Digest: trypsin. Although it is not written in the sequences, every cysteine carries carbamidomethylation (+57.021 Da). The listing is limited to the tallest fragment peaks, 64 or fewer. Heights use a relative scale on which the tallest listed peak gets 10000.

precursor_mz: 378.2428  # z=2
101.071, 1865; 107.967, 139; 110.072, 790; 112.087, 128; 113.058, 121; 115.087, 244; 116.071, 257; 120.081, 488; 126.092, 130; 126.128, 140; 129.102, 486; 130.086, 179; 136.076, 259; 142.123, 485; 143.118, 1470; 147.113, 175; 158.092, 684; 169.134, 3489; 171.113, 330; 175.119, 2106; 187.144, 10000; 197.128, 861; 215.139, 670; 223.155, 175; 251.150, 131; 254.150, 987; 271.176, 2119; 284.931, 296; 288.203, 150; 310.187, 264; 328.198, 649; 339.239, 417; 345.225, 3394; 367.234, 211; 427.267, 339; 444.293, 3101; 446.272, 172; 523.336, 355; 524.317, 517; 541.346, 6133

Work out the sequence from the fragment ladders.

The precursor ion (m/z 378.2428, charge 2+) has a neutral mass of 754.471 Da.

The y-ion series, read from the C-terminus, with a start of 19.018 (water plus a proton):
y1 175.119: +156.101 = R
y2 288.203: +113.084 = L/I
y3 345.225: +57.022 = G
y4 444.293: +99.068 = V
y5 541.346: +97.053 = P
Final y -> MH+: 214.13 = tentatively L/I + T, order unknown

These singly charged ions give only part of the sequence: <214.13>PVGLR. I and L are not distinguished.

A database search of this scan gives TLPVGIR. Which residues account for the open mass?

214.13 = TL (calculated 214.132)
The peptide's calculated mass is 754.470 Da.

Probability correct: 99%
Fragment assignments:
112.087	R-NH3 immonium
143.118	internal GI-CO
158.092	y1-NH3+
171.113	internal GI
175.119	y1+
187.144	a2+
197.128	b2-H2O+
215.139	b2+
254.150	internal PVG
271.176	y5++
288.203	y2+
328.198	y3-NH3+
345.225	y3+
367.234	internal LPVG
427.267	y4-NH3+
444.293	y4+
524.317	y5-NH3+
541.346	y5+